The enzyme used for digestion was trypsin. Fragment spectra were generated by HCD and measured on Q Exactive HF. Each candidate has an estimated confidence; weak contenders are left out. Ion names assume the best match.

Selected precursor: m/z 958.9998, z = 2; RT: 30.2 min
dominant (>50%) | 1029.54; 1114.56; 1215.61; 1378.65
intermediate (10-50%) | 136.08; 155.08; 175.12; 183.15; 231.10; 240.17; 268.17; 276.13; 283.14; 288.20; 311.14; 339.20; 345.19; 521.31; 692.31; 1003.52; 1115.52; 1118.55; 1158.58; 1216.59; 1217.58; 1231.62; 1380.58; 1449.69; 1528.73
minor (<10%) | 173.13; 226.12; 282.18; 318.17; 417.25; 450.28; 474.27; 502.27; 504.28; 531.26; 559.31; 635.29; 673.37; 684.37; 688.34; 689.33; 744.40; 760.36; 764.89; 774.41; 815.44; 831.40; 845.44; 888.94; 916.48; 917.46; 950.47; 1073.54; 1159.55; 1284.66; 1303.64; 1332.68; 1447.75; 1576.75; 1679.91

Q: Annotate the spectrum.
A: 175.12 is y1 +R, 288.20 is y2 +L, 417.25 is y3 +E, 559.31 is y5 +AA, 774.41 is y7 +SQ, 845.44 is y8 +A, 1029.54 is y10 +PS, 1158.58 is y11 +E, 1215.61 is y12 +G, 1378.65 is y13 +Y, 1449.69 is y14 +A, 450.28 is b5-H2O, 521.31 is b6-H2O, 684.37 is b7-H2O, 173.13 is a2, 950.47 is p-NH3++, 155.08 is internal GP, 268.17 is internal GPI, 282.18 is internal PIA, 339.20 is internal GPIA, 502.27 is internal PIAYG, 136.08 is imm(Y)

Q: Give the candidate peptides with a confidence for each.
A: TVGPIAYGEPSASQAAELR (confidence 0.99)